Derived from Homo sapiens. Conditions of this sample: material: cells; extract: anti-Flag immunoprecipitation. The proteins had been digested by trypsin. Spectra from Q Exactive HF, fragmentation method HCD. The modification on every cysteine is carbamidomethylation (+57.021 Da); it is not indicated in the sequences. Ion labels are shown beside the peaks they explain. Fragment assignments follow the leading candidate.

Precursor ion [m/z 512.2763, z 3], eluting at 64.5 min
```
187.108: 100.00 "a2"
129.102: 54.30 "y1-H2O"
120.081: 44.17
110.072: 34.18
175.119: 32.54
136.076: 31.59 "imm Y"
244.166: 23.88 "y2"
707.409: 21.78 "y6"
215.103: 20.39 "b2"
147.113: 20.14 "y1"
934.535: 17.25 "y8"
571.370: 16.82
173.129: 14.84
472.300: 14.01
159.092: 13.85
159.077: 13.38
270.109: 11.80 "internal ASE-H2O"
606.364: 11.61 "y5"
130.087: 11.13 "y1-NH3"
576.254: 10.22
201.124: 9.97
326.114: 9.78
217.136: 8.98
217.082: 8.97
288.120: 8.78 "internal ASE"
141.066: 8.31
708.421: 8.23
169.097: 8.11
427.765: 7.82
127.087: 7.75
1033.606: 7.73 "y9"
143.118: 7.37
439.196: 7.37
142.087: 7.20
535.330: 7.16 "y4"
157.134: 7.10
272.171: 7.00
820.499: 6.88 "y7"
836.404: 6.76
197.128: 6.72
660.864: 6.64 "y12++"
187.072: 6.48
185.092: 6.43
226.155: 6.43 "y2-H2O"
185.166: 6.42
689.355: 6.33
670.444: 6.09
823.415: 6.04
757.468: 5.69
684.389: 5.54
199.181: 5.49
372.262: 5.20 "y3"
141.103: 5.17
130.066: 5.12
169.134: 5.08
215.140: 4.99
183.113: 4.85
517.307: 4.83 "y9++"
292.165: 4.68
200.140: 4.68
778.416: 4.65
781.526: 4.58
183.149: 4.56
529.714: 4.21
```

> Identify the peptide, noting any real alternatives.
DVASEVNLTAYKPK, confident

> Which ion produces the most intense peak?
m/z 187.108, ion a2, the first 2 residues (DV), charge 1+, minus CO.